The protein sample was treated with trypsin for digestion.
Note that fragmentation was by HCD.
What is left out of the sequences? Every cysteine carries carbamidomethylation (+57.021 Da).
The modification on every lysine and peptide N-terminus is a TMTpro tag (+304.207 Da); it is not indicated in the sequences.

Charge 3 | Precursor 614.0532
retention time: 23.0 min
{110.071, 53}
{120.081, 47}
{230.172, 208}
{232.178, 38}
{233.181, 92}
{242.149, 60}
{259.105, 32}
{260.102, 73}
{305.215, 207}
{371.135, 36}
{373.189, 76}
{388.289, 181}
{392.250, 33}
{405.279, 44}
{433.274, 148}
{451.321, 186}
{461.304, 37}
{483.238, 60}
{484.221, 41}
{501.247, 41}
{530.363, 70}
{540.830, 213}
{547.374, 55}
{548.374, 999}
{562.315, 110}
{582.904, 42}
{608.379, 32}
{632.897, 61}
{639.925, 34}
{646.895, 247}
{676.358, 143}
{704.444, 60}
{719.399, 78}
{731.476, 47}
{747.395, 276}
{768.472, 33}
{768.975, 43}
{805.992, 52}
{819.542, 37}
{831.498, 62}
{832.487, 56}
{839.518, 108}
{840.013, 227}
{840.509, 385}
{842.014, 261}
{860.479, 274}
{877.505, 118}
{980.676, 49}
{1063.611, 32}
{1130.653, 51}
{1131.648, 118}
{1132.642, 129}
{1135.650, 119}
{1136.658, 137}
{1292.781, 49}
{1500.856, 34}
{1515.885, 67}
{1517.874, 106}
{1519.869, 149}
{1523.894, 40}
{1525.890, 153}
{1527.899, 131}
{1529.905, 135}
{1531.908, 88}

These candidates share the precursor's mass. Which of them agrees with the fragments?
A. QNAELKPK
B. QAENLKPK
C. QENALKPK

Answer: C, QENALKPK.

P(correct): 0.99
Fragment annotation: 305.22 is intact tag, 405.28 is a1, 433.27 is b1, 451.32 is y1, 530.36 is y2-H2O, 548.37 is y2, 562.32 is b2, 582.90 is y5++, 608.38 is precursor-NH3+++, 639.93 is y6++, 646.90 is b6++, 676.36 is b3, 704.44 is y7++, 719.40 is a4, 731.48 is internal-NALK, 747.40 is b4, 832.49 is a5, 860.48 is b5, 980.68 is y3, 1292.78 is b6